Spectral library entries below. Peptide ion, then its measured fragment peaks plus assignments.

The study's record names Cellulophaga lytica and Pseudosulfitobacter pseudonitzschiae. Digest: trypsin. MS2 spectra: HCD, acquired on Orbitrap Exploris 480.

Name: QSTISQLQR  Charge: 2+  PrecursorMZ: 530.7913
101.071 114 a1
110.071 324
129.102 511
136.076 92
143.118 63
147.113 167
157.134 193
172.072 82
175.119 337 y1
185.129 81
186.124 129
187.144 266
198.087 127 b2-H2O
215.138 65
216.098 104 b2
226.119 85
229.093 163
257.141 85
260.197 82
270.182 74
271.183 93
285.133 137
296.171 65
297.154 120
299.130 63
303.179 94 y2
312.179 201
333.213 91
349.184 61
354.218 110
356.720 74
385.207 112
416.264 123 y3
440.267 97
444.792 67
484.299 78
503.776 79
508.703 67
512.305 99
512.802 211
516.318 102
521.319 81
521.787 764 parent-H2O 2+
533.327 73
544.321 150 y4
547.367 68
614.326 78 y5-NH3
615.393 69
631.353 999 y5
663.330 82
712.437 548
716.468 114
717.469 324
718.473 470
727.449 79
744.439 221 y6
830.521 77
840.541 63
845.485 359 y7
847.429 271
876.445 181
888.575 134
932.518 154 y8
1065.637 108
Certainty: near certain

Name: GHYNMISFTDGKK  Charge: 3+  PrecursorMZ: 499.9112
104.053 106 imm(M)
110.071 382 imm(H)
115.087 99
120.081 328 imm(F)
129.102 999 y1-H2O
131.081 625
136.076 150 imm(Y)
143.118 196
147.112 173 y1
159.076 411
171.113 114
171.149 160
175.119 169
183.149 113
213.123 94
215.140 99
226.155 212
258.145 242
264.123 92
294.182 92
295.184 177
332.228 95 y3
378.727 202
389.198 175
447.257 100 y4
472.190 226 b4
473.284 160
485.789 183
492.256 110
527.233 101
544.321 141
548.310 231 y5
548.826 145
557.298 357
569.639 135
570.841 763
575.637 442
579.290 137
603.233 414 b5
604.226 91
612.817 168
614.368 139
620.376 861
625.293 131
629.663 96
669.910 620
680.338 122
693.837 284
695.374 185 y6
738.375 117
741.387 117
742.461 175
750.379 378
755.443 143
756.446 452
777.390 877
782.405 420 y7
811.450 111
814.427 128
857.485 303
885.444 198
903.455 151
970.567 219
1140.677 104
Certainty: near certain

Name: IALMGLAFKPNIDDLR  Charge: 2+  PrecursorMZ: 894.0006
104.053 69 imm(M)
129.102 127
147.113 57
175.090 55
175.119 51 y1
185.128 122 b2
187.108 138
203.085 78
215.103 273
242.150 50 GLA internal
260.107 184
286.140 728
288.203 333 y2
298.213 141 b3
310.175 77
331.143 200
373.190 113 ALMG internal
397.211 182
403.233 75 y3
417.179 191
434.205 59
444.229 63
458.280 62 a5
486.276 135 b5
510.289 75
521.305 120
545.240 201
557.313 87
611.342 106
658.324 142
670.405 59 b7
676.850 66
679.871 80 y12 2+
712.387 138
729.361 58
745.402 119 y13 2+
783.426 83
801.936 111 y14 2+
837.456 80 y15 2+
840.448 449
842.438 555 y7
871.463 52
871.951 61
884.490 78
884.984 207 parent-H2O 2+
913.451 92
970.533 204 y8
971.494 284
1026.527 80
1058.518 581
1111.555 82
1117.603 327 y9
1129.557 999
1155.584 88
1188.640 313 y10
1242.639 483
1268.650 65
1301.728 63 y11
1353.667 115
1358.742 213 y12
1370.702 213
1489.800 77 y13
1499.789 84 b14
1501.737 56
Certainty: near certain

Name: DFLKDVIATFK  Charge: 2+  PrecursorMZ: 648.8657
102.396 34
120.081 368 imm(F)
129.090 50
129.102 808 y1-H2O
130.086 127 y1-NH3
143.118 46
147.113 354 y1
147.127 36
160.079 58
183.150 86
200.140 55
211.144 78
221.128 40
228.135 43
233.165 68
235.108 761 a2
242.187 168 LK internal
263.066 37
263.103 816 b2
276.171 38 y2-H2O
278.155 35
294.181 365 y2
328.184 55
357.213 39 LKD internal
376.187 107 b3
395.228 240 y3
399.225 47 DVIA internal
452.760 42 y8-NH3 2+
456.279 68 LKDV internal
461.276 291 y8 2+
466.265 264 y4
500.273 34
517.817 301 y9 2+
527.319 88
532.309 85
535.749 35
579.354 169 y5
591.350 270 y10 2+
610.355 37
619.312 225 b5
628.367 85
639.857 172 parent-H2O 2+
640.347 218 parent-NH3 2+
678.414 217 y6
718.381 158 b6
738.383 52
740.389 43
775.438 94 y7-H2O
793.445 999 y7
831.465 94 b7
841.413 43
851.466 48
852.466 64
853.473 98
902.503 85 b8
903.526 86 y8-H2O
921.542 912 y8
942.458 44
966.557 39
985.536 119 b9-H2O
1003.552 81 b9
1034.626 283 y9
1062.630 47
1068.557 41
Certainty: near certain

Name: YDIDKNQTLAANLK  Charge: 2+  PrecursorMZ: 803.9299
110.071 329
129.102 830 y1-H2O
136.076 862 imm(Y)
143.118 279
147.113 373 y1
171.113 307
173.129 221
175.119 181
187.144 296
201.123 269
244.129 179
251.102 179 a2
260.197 206 y2
279.098 359 b2
284.171 294
303.214 637
374.235 165 y3
445.275 199 y4
447.236 283
507.207 220 b4
516.315 276 y5
550.825 207 y10 2+
582.304 171
586.245 249
608.343 226 y11 2+
664.880 394 y12 2+
689.364 194
722.390 223 y13 2+
730.450 252 y7
737.345 238
786.405 209
788.436 197
794.919 198 parent-H2O 2+
795.398 701 parent-NH3 2+
830.390 436
858.511 199 y8
859.469 248
874.407 181
890.795 181
909.474 187
909.807 453
910.136 358
917.415 999
966.510 364
966.869 196
967.467 171
972.545 594 y9
995.461 472
1004.516 165
1022.532 299
1037.464 353
1038.980 636
1039.469 481
1048.454 240
1100.641 168 y10
1120.513 365
1137.557 271
1150.553 193
1161.543 199
1187.115 220
1215.662 234 y11
1238.608 287
1287.621 228
1510.719 181
Certainty: near certain